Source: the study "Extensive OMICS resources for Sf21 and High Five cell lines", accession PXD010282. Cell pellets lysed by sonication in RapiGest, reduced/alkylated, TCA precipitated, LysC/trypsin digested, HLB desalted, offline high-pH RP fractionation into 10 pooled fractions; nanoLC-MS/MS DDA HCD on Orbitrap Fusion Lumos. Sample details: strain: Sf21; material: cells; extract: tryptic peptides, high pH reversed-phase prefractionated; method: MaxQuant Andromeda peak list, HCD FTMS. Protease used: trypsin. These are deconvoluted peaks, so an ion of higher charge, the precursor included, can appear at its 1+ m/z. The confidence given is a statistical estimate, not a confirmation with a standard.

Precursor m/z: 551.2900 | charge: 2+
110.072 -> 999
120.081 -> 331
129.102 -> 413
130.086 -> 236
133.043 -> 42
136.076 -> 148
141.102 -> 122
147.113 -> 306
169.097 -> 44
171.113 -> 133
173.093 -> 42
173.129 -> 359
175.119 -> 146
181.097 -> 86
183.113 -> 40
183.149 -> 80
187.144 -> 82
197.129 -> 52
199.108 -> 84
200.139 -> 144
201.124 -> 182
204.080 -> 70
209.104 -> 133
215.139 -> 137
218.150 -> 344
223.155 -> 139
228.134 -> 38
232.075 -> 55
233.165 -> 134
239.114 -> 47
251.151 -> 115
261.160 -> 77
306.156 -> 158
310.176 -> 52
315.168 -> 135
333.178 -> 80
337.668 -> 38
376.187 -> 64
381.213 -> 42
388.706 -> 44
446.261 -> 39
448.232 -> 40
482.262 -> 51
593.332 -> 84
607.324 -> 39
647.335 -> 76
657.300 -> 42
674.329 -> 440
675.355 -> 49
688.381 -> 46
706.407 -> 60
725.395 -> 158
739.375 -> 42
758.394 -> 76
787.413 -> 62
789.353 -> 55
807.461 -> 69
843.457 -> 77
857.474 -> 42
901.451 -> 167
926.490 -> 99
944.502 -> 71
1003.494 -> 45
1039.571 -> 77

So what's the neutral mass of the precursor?
In daltons, 1100.565, from (m/z − 1.00728) × 2.

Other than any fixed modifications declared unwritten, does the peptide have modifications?
Yes. Mods: carbamidomethylation on C7.

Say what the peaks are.
175.119  y1 +R
448.232  y3 +C(cam)L
674.329  y5 +PE
337.668  y5++
787.413  y6 +L
901.451  y7 +N
201.124  b2 +SL
315.168  b3 +N
657.300  y5-NH3
183.113  b2-H2O
173.129  a2
133.043  immonium C(cam)

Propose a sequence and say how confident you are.
* SLNLPEC(cam)LR [99%]

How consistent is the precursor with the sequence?
Referenced to the computed m/z of 551.2897, the error is +0.6 ppm.

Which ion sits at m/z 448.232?
At m/z 448.232 the ion is y3, which denotes the last 3 residues (CLR), charge 1+.